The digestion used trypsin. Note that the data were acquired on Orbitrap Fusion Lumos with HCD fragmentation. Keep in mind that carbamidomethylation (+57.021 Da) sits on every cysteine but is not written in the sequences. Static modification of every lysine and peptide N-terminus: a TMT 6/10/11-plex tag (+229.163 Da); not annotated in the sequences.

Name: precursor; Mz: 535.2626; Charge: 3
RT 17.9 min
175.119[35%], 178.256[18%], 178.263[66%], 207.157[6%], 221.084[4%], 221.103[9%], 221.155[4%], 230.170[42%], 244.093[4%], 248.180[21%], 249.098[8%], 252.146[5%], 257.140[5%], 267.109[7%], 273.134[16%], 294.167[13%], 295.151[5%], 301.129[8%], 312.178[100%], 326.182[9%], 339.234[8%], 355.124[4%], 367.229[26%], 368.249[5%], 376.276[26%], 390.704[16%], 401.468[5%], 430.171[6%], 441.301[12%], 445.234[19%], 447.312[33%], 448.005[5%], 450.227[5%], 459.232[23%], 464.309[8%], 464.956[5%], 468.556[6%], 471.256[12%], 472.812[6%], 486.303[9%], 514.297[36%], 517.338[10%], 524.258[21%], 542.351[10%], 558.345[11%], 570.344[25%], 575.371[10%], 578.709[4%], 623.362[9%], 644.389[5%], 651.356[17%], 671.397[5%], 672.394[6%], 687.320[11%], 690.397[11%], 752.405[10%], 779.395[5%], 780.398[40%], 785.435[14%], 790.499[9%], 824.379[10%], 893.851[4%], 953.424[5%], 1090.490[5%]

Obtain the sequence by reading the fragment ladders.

Precursor (3+) at m/z 535.2626: neutral mass 1602.766 Da.

With water plus a proton (19.018) as the starting point, the y ladder from the C-terminus reads:
y1 175.119: +156.101 = R
y2 312.178: +137.059 = H
y4 524.258: +212.080 = a gap consistent with D + P
y5 687.320: +163.062 = Y
y6 824.379: +137.059 = H
y7 953.424: +129.045 = E
y8 1090.490: +137.066 = H
Delta (MH+ - last y): 513.28 = a gap consistent with F + H, after taking off the terminal +229.16

b ladder, starting at 1.007 for a proton, read from the N-terminus:
b1 367.229: +366.222 = H with the terminal +229.16
b2 514.297: +147.068 = F
b3 651.356: +137.059 = H
b4 780.398: +129.042 = E

Together the steps give HFHEHY[212.080 Da]HR, with each open stretch written as its mass.

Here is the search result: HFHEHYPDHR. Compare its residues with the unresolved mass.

PD weighs 212.080, for the gap of 212.080.
Whole peptide: calculated 1602.764 Da, measured 1602.766.

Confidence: almost certain, 99%
Ions assigned: 175.119 y_1; 230.170 tag ion; 249.098 internal HE-H2O; 267.109 internal HE; 273.134 internal HY-CO; 294.167 y_2-H2O; 295.151 y_2-NH3; 301.129 internal HY; 312.178 y_2; 326.182 b_3²⁺; 339.234 a_1; 367.229 b_1; 390.704 b_4²⁺; 430.171 internal EHY; 450.227 b_5-H2O²⁺; 459.232 b_5²⁺; 486.303 a_2; 514.297 b_2; 524.258 y_4; 623.362 a_3; 651.356 b_3; 687.320 y_5; 752.405 a_4; 780.398 b_4; 824.379 y_6; 953.424 y_7; 1090.490 y_8